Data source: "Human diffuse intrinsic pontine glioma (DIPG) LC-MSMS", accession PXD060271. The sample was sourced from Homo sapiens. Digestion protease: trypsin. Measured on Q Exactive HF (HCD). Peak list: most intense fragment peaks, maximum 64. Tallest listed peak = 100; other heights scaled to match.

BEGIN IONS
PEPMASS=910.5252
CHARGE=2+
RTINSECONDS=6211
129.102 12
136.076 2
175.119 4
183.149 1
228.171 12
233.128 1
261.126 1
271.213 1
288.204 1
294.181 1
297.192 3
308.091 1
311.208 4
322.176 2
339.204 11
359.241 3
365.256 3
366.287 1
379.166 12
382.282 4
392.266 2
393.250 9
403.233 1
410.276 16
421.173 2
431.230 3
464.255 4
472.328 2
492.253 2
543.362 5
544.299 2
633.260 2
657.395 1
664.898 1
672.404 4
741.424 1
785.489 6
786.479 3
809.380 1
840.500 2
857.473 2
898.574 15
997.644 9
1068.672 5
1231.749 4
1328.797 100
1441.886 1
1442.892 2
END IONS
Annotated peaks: 136.076 imm Y | 175.119 y1 | 228.171 b2 | 233.128 int. PY-CO | 261.126 int. PY | 288.204 y2 | 359.241 y3 | 379.166 b3 | 431.230 int. PYAV | 464.255 a4 | 472.328 y4 | 492.253 b4 | 543.362 y5 | 657.395 int. PYAVLL | 664.898 y12++ | 672.404 y6 | 785.489 y7 | 898.574 y8 | 997.644 y9 | 1068.672 y10 | 1231.749 y11 | 1328.797 y12 | 1441.886 y13 | 1442.892 y13 isotope
First choice: VKC[Trioxidation]IPYAVLLEALALR - 0.90
PTMs: trioxidation on C3; Elemental formula: C83H142N20O23S; Monoisotopic mass: 1819.0277 Da; Explained intensity: 70%; Order not fixed by the main ion series: V1-K2